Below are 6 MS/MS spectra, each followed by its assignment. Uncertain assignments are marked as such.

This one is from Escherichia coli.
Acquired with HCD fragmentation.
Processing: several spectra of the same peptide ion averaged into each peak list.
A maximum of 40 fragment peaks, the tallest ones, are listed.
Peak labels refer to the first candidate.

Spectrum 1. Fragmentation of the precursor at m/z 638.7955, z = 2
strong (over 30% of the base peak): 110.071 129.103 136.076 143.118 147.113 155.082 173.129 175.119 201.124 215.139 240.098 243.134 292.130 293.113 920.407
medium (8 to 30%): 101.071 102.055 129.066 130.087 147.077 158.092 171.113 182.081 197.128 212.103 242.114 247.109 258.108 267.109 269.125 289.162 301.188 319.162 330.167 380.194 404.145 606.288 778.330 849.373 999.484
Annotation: 147.113: y1, 129.103: y1-H2O, 155.082: b2, 130.087: y1-NH3, 102.055: E immonium, 380.194: y7-NH3²⁺, 101.071: Q immonium, 269.125: b3, 319.162: y3
Best hit: PGNTMSEQLGDK
Probability correct: 0.90
Mods: none
Calculated mass: 1275.5765 Da
Backbone bonds with an ion: 4 of 11
Protein: ATP-dependent zinc metalloprotease FtsH (ftsH, P0AAI3)
Protein positions: 633-644
Order taken from the database: P1-G2, T4-L9, G10-D11

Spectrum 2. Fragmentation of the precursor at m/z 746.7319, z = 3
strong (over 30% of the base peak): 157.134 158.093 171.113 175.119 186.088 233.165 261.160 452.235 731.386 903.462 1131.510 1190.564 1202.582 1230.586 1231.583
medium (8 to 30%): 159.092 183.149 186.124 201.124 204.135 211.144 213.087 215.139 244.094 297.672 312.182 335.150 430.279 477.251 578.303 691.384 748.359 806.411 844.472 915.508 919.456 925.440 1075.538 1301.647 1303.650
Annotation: 175.119: y1, 1190.564: y10, 731.386: y6, 158.093: y1-NH3, 844.472: y7, 1075.538: y9, 1303.650: y11, 915.508: y8, 430.279: y4, 159.092: W immonium
Best hit: ILPAGAARNALDC(+57.02)ALWDLAAR
Probability correct: 0.90
Mods: carbamidomethylation on C13
Calculated mass: 2237.1739 Da
Backbone bonds with an ion: 8 of 20
Protein: L-Ala-D/L-Glu epimerase (ycjG, P51981)
Protein positions: 81-101
Order taken from the database: I1-A10, W16-D17, L18-A20

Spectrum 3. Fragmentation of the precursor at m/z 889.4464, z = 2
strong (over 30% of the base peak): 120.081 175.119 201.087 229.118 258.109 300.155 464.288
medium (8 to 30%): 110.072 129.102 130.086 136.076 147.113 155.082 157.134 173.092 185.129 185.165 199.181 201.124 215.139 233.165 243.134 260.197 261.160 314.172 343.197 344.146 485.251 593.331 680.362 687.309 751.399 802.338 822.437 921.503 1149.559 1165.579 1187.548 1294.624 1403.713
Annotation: 300.155: b3, 229.118: b2, 258.109: int DAA, 120.081: F immonium, 464.288: y4, 822.437: y8, 147.113: y1, 314.172: int ALQ(+0.98), 129.102: y1-H2O, 680.362: y6, 201.124: a2, 751.399: y7, 260.197: y2, 233.165: int FL-CO, 185.129: int AL, 157.134: int AL-CO, 243.134: int LQ(+0.98), 215.139: int LQ(+0.98)-CO, 130.086: y1-NH3, 1165.579: y11, 921.503: y9, 593.331: y5, 261.160: int FL, 1294.624: y12, 344.146: int DEV
Best hit: LDAALQ(+0.98)DEVAASEGFLK
Probability correct: 0.99
Mods: deamidation on Q6
Calculated mass: 1776.8782 Da
Backbone bonds with an ion: 12 of 16
Protein: Lysine/arginine/ornithine-binding periplasmic protein (argT, P09551)
Protein positions: 177-193
Order taken from the database: L1-D2, A4-L5, D7-E8, G14-F15

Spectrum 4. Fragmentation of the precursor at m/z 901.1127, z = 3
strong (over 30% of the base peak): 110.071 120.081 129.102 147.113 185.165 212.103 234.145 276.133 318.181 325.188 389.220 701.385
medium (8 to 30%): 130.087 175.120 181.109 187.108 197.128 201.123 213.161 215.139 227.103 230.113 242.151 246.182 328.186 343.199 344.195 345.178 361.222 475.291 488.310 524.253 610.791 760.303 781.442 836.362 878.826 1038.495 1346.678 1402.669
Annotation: 120.081: F immonium, 318.181: b3, 147.113: y1, 129.102: y1-H2O, 389.220: b4, 234.145: y2, 110.071: H immonium, 701.385: y6, 276.133: int GFA, 130.087: y1-NH3, 227.103: int PE, 361.222: a4, 242.151: int LQ, 345.178: y3-NH3, 1402.669: y13-H2O, 344.195: y3-H2O, 781.442: b8, 1038.495: y9, 475.291: y4
Best hit: LGFAIAHALDNSAPAVDGIEPELQSK and a potassium ion in place of a proton (+37.956 Da), position not fixed by the fragments
Probability correct: 0.90
Protein: NADH-quinone oxidoreductase subunit G (nuoG, P33602)
Protein positions: 457-482

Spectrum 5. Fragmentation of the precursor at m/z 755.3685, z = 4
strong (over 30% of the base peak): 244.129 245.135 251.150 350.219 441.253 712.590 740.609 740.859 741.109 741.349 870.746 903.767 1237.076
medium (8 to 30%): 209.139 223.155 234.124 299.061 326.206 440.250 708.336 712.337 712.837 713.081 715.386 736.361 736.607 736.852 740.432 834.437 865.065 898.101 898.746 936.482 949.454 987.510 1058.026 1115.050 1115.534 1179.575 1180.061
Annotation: 251.150: b2, 350.219: b3, 223.155: a2
Best hit: LHVHDENNEC(+57.02)GIGDVVEIRECRPLSK
Probability correct: 0.60

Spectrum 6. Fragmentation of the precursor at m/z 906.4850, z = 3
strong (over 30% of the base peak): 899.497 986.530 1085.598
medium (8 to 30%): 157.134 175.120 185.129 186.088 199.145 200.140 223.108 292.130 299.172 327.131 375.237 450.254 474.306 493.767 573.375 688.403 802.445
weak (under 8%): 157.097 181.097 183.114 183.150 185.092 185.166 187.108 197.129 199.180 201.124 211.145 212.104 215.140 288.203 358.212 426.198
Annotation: 899.497: y8, 986.530: y9, 1085.598: y10, 573.375: y5, 175.120: y1, 450.254: y8²⁺, 474.306: y4, 375.237: y3, 802.445: y7, 292.130: int YQ, 688.403: y6, 157.134: a2, 199.145: int VV, 299.172: int NIA, 493.767: y9²⁺, 327.131: int PND, 185.129: b2, 212.104: int PN, 183.114: int SI-H2O, 201.124: int SI, 187.108: int VS, 358.212: y3-NH3, 157.097: int SP-CO, 185.092: int SP, 288.203: y2, 426.198: int PNDV
Best hit: AIM(+15.99)VNGRVVNIASYQVSPNDVVSIR
Probability correct: 0.90
Mods: oxidation on M3
Calculated mass: 2716.4330 Da
Backbone bonds with an ion: 11 of 24
Protein: Small ribosomal subunit protein uS4 (rpsD, P0A7V8)
Protein positions: 122-146
Order taken from the database: A1-I2, M3-Q15